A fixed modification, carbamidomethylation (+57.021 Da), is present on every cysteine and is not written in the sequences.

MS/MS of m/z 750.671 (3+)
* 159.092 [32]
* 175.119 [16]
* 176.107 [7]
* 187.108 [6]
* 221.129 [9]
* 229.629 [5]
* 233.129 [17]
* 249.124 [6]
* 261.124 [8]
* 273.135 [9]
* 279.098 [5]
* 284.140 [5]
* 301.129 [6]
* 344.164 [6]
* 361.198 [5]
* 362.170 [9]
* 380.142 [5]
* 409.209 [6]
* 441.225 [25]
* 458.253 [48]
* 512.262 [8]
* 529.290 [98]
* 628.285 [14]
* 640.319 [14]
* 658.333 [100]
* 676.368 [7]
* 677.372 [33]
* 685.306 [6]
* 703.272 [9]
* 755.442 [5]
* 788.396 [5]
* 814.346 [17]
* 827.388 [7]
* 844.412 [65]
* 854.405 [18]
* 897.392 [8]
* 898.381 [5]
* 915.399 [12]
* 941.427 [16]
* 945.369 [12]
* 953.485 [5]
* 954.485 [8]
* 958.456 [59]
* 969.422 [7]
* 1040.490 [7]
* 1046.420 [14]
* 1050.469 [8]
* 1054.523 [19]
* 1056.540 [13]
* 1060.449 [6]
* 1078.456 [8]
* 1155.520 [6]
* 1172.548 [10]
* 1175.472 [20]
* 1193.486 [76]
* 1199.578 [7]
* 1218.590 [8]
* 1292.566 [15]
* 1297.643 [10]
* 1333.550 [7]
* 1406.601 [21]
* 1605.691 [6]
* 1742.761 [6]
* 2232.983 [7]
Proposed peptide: FTNQHGETYDVNWEAPWR [99%]
Modified residues: none | Calculated mass: 2248.9926 Da | Intensity explained: 75% | Bonds covered: 14 of 17 | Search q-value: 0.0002 | Organism: Sordaria macrospora | Residues the ladder does not order: F1-T2, N3-H5
Identified fragments:
  658.33 y5
  529.29 y4
  1193.49 b10
  844.41 y6
  958.46 y7
  458.25 y3
  159.09 Imm-W
  441.23 y3-NH3
  1406.60 b12
  1175.47 b10-H2O
  814.35 b7
  175.12 y1
  941.43 y7-NH3
  1292.57 b11
  628.29 b5
  640.32 y5-H2O
  915.40 b8
  1172.55 y9
  221.13 a2
  273.14 int(NW-CO)
  1050.47 a9
  512.26 y4-NH3
  897.39 b8-H2O
  1078.46 b9
  827.39 y6-NH3
  1040.49 y8-NH3
  1742.76 y14-NH3
  301.13 int(NW)
  685.31 b6
  249.12 b2
  1155.52 y9-NH3
  1060.45 b9-H2O
  1605.69 y13-NH3
  284.14 int(PW)
  229.63 y3^2+
  279.10 int(YD)
  361.20 y2

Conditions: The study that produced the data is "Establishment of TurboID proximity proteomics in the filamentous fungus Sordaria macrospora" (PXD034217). Organism: Sordaria macrospora. Sample conditions: material: mycelium; medium: Sordaria Westergaard's medium with 50 nM biotin and 40 mg/L arginine; time: 4 days growth; treatment: biotin boost 10 µM, 30 min; extract: biotin affinity purification (Strep-Tactin). The peptides come from proteins digested with trypsin. The measurements were made on Q Exactive HF. The software merged each recognised isotope cluster into one peak at charge 1.